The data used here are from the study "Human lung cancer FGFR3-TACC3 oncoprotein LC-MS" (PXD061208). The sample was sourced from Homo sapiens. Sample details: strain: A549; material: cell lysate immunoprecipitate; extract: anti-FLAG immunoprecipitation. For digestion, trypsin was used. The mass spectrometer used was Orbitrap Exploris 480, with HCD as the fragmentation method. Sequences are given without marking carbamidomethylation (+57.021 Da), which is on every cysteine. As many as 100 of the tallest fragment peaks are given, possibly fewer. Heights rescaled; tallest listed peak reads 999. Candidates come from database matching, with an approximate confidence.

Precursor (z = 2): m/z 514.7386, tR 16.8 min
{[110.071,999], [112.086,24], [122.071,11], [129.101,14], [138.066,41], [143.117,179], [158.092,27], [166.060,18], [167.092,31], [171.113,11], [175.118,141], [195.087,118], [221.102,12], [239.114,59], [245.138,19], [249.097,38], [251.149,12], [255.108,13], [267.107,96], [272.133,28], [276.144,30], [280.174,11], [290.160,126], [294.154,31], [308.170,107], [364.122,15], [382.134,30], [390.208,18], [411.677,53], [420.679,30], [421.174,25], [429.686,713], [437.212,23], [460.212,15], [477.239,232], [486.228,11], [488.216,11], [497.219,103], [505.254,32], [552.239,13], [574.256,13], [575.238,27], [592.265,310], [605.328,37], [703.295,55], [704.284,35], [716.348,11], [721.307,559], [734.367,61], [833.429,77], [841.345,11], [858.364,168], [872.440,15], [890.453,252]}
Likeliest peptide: GIHEDSTNR
Confidence: 0.99
Elemental formula: C40H65N15O17; Mass error: -5.5 ppm; Explained intensity: 81%; Cleavages seen: 7 of 8; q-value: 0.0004; Source protein: Heat shock protein HSP 90-beta (HSP90AB1, P08238); Organism: Homo sapiens; Precursor neutral mass: 1027.463 Da; Cleavage: one end was not made by the enzyme
Assignments:
mz,ion
110.071,Imm-H
429.686,y7²⁺
721.307,y6
592.265,y5
477.239,y4
143.117,a2
858.364,y7
175.118,y1
290.160,b3-H2O
308.170,b3
267.107,HE internal
239.114,HE-CO internal
703.295,y6-H2O
249.097,HE-H2O internal
704.284,y6-NH3
420.679,y7-H2O²⁺
382.134,HED internal
272.133,y2-NH3
575.238,y5-NH3
158.092,y1-NH3
421.174,y7-NH3²⁺
112.086,Imm-R-NH3
437.212,b4
390.208,y3
460.212,y4-NH3
364.122,HED-H2O internal
574.256,y5-H2O
552.239,b5
251.149,IH internal
280.174,a3
171.113,b2
486.228,y8²⁺
841.345,y7-NH3